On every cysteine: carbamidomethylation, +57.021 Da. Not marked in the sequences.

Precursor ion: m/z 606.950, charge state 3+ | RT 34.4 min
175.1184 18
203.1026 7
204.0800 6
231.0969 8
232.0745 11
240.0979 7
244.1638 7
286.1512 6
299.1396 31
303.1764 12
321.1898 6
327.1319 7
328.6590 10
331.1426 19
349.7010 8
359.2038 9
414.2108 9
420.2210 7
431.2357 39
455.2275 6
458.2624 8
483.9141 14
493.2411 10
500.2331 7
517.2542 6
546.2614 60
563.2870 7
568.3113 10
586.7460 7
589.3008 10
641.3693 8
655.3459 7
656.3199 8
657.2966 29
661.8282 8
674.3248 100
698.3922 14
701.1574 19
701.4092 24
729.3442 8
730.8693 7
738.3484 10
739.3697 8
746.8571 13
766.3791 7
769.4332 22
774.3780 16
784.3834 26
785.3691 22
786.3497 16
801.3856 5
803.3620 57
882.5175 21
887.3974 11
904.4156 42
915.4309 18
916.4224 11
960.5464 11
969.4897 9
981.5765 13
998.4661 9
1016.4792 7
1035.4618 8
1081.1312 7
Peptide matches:
#1 YYKLSEMTEQDQQR, probability 99%
Modifications: none
Share of listed intensity explained: 62%
Bonds covered: 12 of 13
Observed mass: 1817.828 Da
Peak annotations: 674.3248 y5, 546.2614 y4, 803.3620 y6, 904.4156 y7, 431.2357 y3, 299.1396 a2, 657.2966 y5-NH3, 784.3834 b6, 915.4309 b7, 175.1184 y1, 786.3497 y6-NH3, 746.8571 y12++, 303.1764 y2, 887.3974 y7-NH3, 568.3113 b4, 328.6590 y5-H2O++, 738.3484 y12-NH3++, 998.4661 b8-H2O, 414.2108 y3-NH3, 1035.4618 y8, 656.3199 y5-H2O, 231.0969 internal-TE, 458.2624 internal-KLSE, 327.1319 b2, 1016.4792 b8, 655.3459 b5, 203.1026 internal-TE-CO, 766.3791 b6-H2O, 500.2331 b8-NH3++, 455.2275 b3, 286.1512 y2-NH3

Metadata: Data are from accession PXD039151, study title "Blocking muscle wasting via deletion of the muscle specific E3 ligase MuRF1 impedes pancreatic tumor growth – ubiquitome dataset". Sampled organism(s): Mus musculus. Sample conditions: material: tibialis anterior muscle (pooled); extract: diGly (K-ε-GG) ubiquitin remnant peptide enrichment. The peptides come from proteins digested with trypsin. The instrument in this experiment was Orbitrap Fusion Lumos; ions were fragmented by HCD.